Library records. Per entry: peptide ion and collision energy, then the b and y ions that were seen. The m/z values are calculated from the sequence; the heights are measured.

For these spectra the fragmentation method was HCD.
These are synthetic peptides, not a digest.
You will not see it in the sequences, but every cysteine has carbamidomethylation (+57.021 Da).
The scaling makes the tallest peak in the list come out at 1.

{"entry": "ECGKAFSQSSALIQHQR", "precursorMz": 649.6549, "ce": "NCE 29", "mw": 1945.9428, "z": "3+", "peak_mz": [175.119, 220.622, 284.651, 290.081, 303.178, 341.193, 397.735, 433.254, 440.236, 454.700, 475.197, 476.770, 498.216, 520.286, 541.732, 546.234, 568.295, 577.251, 584.315, 627.831, 633.793, 681.379, 690.335, 693.302, 701.365, 736.884, 754.364, 780.334, 794.463, 800.931, 822.894, 829.442, 865.500, 886.923, 908.393, 952.532, 995.425, 1039.564, 1153.494, 1266.578, 1379.662], "RelativeIntensity": [0.19, 0.07, 0.03, 0.15, 0.30, 0.24, 0.21, 0.13, 0.52, 0.04, 0.03, 0.15, 0.04, 0.13, 0.06, 0.07, 0.96, 0.16, 0.06, 0.21, 0.07, 1.00, 0.03, 0.09, 0.27, 0.46, 0.03, 0.06, 0.54, 0.07, 0.04, 0.54, 0.36, 0.04, 0.04, 0.25, 0.03, 0.25, 0.15, 0.07, 0.01], "assignment": ["y1", "y3 2+", "y4 2+", "b2", "y2", "y5 2+", "y6 2+", "y7 2+", "y3", "b8 2+", "b4", "y8 2+", "b9 2+", "y9 2+", "b10 2+", "b5", "y4", "b11 2+", "y10 2+", "y11 2+", "b12 2+", "y5", "b13 2+", "b6", "y12 2+", "y13 2+", "b14 2+", "b7", "y6", "y14 2+", "b15 2+", "y15 2+", "y7", "b16 2+", "b8", "y8", "b9", "y9", "b11", "b12", "b13"]}

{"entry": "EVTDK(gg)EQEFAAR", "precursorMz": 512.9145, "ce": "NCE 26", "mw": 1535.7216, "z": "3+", "peak_mz": [175.119, 229.118, 232.634, 246.156, 317.193, 361.185, 408.690, 464.262, 546.775, 593.304, 604.289, 646.294, 654.813, 704.347, 721.363, 816.373, 850.405], "RelativeIntensity": [0.09, 0.14, 0.16, 0.22, 0.50, 0.07, 0.04, 1.00, 0.24, 0.77, 0.17, 0.16, 0.85, 0.20, 0.31, 0.05, 0.10], "assignment": ["y1", "b2", "y4 2+", "y2", "y3", "y6 2+", "b6 2+", "y4", "y8 2+", "y5", "y9 2+", "b10 2+", "y10 2+", "y11 2+", "y6", "b6", "y7"]}

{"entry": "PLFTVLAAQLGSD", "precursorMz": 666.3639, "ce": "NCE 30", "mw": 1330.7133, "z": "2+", "peak_mz": [134.045, 211.144, 221.077, 278.098, 358.213, 391.182, 459.260, 519.241, 558.329, 590.278, 661.315, 671.413, 742.450, 774.399, 813.487, 941.545, 1054.630], "RelativeIntensity": [0.33, 0.49, 1.00, 0.45, 0.38, 0.68, 0.39, 0.23, 0.55, 0.22, 0.10, 0.74, 0.83, 0.08, 0.50, 0.72, 0.08], "assignment": ["y1", "b2", "y2", "y3", "b3", "y4", "b4", "y5", "b5", "y6", "y7", "b6", "b7", "y8", "b8", "b9", "b10"]}